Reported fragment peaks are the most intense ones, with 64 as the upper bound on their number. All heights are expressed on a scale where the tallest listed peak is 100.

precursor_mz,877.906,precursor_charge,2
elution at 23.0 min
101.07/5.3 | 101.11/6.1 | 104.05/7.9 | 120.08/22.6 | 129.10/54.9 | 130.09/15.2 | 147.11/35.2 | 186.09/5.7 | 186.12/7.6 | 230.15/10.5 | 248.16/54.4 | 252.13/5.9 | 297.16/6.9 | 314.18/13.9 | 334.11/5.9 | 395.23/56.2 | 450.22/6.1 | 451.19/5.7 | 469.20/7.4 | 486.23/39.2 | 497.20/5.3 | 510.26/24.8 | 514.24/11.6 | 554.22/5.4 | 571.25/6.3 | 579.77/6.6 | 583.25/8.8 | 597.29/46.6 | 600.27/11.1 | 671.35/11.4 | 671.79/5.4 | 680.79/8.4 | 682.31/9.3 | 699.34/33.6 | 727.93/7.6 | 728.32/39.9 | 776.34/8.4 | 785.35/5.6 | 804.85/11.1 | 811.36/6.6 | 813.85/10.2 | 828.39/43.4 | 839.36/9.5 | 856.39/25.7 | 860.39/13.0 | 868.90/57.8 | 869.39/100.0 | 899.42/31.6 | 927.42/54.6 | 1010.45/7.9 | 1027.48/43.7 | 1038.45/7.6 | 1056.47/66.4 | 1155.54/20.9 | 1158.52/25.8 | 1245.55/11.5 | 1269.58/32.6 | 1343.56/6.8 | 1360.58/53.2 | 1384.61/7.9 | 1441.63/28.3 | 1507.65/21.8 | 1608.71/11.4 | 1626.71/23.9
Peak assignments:
y1+ +K 147.11
y2+ +T 248.16
y3+ +F 395.23
y4+ +D 510.26
y5+ +S 597.29
y7+ +QM 856.39
y8+ +A 927.42
y9+ +E 1056.47
y10+ +V 1155.54
y11+ +N 1269.58
y12+ +D 1384.61
y13+ +G 1441.63
y14++ +Q 785.35
y15+ +G 1626.71
b2+ +KG 186.12
b3+ +Q 314.18
b5+ +GD 486.23
b6+ +N 600.27
b7+ +V 699.34
b8+ +E 828.39
b9+ +A 899.42
b9++ 450.22
b10+ +Q 1027.48
b10++ 514.24
b11+ +M 1158.52
b11++ 579.77
b12+ +S 1245.55
b13+ +D 1360.58
b13++ 680.79
b14+ +F 1507.65
b15+ +T 1608.71
b15++ 804.85
y1-H2O+ 129.10
y1-NH3+ 130.09
y2-H2O+ 230.15
y7-NH3+ 839.36
y9-H2O+ 1038.45
y14-H2O++ 776.34
b3-NH3+ 297.16
b5-NH3+ 469.20
b6-NH3+ 583.25
b7-NH3+ 682.31
b8-NH3+ 811.36
b10-NH3+ 1010.45
b11-NH3++ 571.25
b13-NH3+ 1343.56
b13-H2O++ 671.79
a1+ 101.11
a7+ 671.35
precursor-H2O++ 868.90
precursor-NH3++ 869.39
internal-GQ 186.09
internal-MSD 334.11
internal-SDFT 451.19
Q immonium 101.07
M immonium 104.05
F immonium 120.08
Interpretation: KGQGDNVEAQMSDFTK
ID confidence: high, 99%
Calculated monoisotopic mass: 1753.7941 Da; Bond coverage: 15 of 15; Protein: beta-N-acetylhexosaminidase (Amuc_1032, B2UQX3); Residues: 298-313

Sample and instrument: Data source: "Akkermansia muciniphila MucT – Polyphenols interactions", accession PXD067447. The specimen is from Akkermansia muciniphila ATCC BAA-835. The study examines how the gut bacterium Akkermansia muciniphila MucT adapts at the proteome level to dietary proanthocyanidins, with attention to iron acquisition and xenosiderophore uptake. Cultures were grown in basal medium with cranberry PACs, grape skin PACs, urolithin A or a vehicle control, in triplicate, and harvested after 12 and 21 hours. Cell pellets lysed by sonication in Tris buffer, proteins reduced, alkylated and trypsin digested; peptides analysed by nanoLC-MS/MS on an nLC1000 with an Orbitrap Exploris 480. Peptides were generated by digestion with trypsin. Fragmentation was carried out by HCD, with Orbitrap Exploris 480 as the instrument.